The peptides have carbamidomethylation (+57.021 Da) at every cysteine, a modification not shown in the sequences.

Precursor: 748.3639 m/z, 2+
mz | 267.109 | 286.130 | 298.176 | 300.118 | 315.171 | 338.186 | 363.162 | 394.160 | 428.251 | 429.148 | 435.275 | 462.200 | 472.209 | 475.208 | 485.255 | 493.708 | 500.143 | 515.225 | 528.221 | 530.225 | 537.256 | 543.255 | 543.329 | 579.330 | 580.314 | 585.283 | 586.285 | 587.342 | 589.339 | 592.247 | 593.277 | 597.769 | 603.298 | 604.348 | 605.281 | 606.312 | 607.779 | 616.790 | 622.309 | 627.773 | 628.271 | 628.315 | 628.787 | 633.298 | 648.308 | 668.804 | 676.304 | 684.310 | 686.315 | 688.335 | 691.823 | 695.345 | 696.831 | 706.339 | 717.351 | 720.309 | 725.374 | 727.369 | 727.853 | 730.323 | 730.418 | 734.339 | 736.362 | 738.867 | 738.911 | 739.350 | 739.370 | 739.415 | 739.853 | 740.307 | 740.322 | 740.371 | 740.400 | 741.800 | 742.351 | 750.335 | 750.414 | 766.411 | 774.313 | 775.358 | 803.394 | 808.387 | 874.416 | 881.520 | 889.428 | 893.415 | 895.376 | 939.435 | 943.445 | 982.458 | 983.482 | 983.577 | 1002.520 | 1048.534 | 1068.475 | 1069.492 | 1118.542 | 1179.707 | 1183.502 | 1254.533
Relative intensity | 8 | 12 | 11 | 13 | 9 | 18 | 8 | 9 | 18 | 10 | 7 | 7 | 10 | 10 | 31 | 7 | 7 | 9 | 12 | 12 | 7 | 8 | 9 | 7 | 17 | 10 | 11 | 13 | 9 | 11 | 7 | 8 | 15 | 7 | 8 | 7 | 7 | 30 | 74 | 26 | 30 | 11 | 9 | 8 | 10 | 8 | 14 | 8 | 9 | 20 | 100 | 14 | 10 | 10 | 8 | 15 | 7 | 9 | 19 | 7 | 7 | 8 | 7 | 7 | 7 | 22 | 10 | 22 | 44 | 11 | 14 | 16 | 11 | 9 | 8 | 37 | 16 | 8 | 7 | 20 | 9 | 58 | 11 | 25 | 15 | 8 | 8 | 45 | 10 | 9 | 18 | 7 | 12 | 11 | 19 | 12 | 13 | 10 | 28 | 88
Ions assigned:
338.186	y2
428.251	b4
485.255	y3
592.247	y8++
605.281	y4-NH3
622.309	y4
627.773	y9++
628.271	y9++ M+1
688.335	b6
691.823	y10++
739.350	parent-H2O++
739.853	parent-NH3++
808.387	y5
874.416	b7
939.435	y6
1068.475	y7
1183.502	y8
1254.533	y9
Peptide call: IKADEMWHFYR [99%]
Modifications: none
Chemical formula: C70H98N18O17S
Calculated monoisotopic mass: 1494.7078 Da
Precursor error: +3.6 ppm
Share of listed intensity explained: 42%
Bond coverage: 9 of 10
From protein: DUF985 domain-containing protein (XAT740_LOCUS16857, A0A814M4Y2)
Location: 70-80

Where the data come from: Material from Adineta vaga was analysed. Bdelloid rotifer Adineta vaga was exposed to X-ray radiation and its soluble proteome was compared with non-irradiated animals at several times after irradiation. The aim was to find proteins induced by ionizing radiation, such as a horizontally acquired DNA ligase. Experimental condition: material: whole animal soluble protein extract. The peptides result from digestion with trypsin. The instrument used was timsTOF Pro.